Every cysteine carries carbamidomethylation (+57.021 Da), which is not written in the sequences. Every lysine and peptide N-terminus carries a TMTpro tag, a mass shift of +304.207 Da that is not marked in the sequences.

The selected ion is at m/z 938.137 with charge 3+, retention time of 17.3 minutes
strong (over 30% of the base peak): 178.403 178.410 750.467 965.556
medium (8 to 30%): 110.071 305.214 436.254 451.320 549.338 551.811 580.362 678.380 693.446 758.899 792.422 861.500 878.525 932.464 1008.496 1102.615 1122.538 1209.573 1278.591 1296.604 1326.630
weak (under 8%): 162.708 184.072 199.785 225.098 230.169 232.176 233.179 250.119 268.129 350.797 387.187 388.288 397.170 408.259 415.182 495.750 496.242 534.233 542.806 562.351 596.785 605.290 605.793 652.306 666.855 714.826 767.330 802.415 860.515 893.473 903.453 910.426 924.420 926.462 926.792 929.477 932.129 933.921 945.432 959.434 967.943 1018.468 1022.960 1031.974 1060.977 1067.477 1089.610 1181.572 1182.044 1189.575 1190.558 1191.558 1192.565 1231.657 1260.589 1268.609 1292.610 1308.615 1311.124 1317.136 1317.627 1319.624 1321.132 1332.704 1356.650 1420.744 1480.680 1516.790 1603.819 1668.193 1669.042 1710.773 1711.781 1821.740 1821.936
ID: MLENTDNSSPSTEHSQGLEK, probability 0.99
PTMs: only the fixed ones; Cleavages seen: 18 of 19; Source protein: Zinc finger CCCH-type antiviral protein 1-like (ZC3HAV1L, Q96H79); Taxon: Homo sapiens; Neutral mass: 2811.389 Da
Marked peaks: y1 +K = 451.320, y2 +E = 580.362, y3 +L = 693.446, y4 +G = 750.467, y5 +Q = 878.525, y6 +S = 965.556, y7 +H = 1102.615, y7^2 = 551.811, y8 +E = 1231.657, y9 +T = 1332.704, y9^2 = 666.855, y11 +PS = 1516.790, y11^2 = 758.899, y12 +S = 1603.819, y12^2 = 802.415, b1 +M = 436.254, b2 +L = 549.338, b3 +E = 678.380, b4 +N = 792.422, b5 +T = 893.473, b6 +D = 1008.496, b7 +N = 1122.538, b8 +S = 1209.573, b9 +S = 1296.604, b11 +PS = 1480.680, b13 +TE = 1710.773, b14^2 +H = 924.420, b15^2 +S = 967.943, b16^2 +Q = 1031.974, y2-H2O = 562.351, y5-H2O = 860.515, y5-NH3 = 861.500, y7-H2O^2 = 542.806, b8-H2O = 1191.558, b9-H2O = 1278.591, b16-H2O^2 = 1022.960, a1 = 408.259, a8 = 1181.572, a9 = 1268.609, precursor-H2O^3 = 932.129, precursor-NH3^3 = 932.464, HS internal = 225.098, PSTE internal = 415.182, Imm-H = 110.071, cleaved tag = 305.214, b8-H2O M+1 = 1192.565, b13 M+1 = 1711.781

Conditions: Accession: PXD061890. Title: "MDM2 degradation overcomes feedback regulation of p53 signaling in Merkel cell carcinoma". Source organism: Homo sapiens. Digestion was done with trypsin. Spectra were acquired by HCD fragmentation; the instrument was Orbitrap Fusion Lumos.